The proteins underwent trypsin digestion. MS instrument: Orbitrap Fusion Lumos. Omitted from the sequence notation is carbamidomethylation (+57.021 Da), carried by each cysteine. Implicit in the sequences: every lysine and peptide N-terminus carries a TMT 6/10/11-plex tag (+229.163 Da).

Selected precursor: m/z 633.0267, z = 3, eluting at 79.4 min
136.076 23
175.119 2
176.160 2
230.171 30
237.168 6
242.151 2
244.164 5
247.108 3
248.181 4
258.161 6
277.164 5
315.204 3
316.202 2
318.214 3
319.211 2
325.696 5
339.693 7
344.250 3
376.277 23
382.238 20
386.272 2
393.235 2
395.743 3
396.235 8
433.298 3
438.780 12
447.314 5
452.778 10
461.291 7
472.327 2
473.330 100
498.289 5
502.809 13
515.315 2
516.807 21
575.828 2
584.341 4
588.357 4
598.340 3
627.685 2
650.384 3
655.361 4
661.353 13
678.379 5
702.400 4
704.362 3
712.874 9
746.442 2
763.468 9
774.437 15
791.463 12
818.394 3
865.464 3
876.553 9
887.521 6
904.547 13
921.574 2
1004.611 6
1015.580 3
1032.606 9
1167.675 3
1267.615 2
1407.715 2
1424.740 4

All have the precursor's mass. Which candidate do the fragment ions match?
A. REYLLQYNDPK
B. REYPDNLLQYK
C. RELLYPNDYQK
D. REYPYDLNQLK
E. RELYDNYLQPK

A, namely REYLLQYNDPK. b and y ions with a match: 21 for A, 6 for B, 6 for C, 6 for D and 10 for E.

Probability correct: 0.99
Assigned peaks:
376.277	y1+
473.330	y2+
237.168	y2++
588.357	y3+
702.400	y4+
865.464	y5+
386.272	b1+
515.315	b2+
258.161	b2++
678.379	b3+
339.693	b3++
791.463	b4+
396.235	b4++
904.547	b5+
452.778	b5++
1032.606	b6+
516.807	b6++
598.340	b7++
655.361	b8++
1424.740	b9+
712.874	b9++
498.289	b2-NH3+
661.353	b3-NH3+
774.437	b4-NH3+
887.521	b5-NH3+
1015.580	b6-NH3+
1407.715	b9-NH3+
704.362	b9-NH3++
650.384	a3+
763.468	a4+
876.553	a5+
1004.611	a6+
242.151	int LQ
136.076	Imm-Y
230.171	whole tag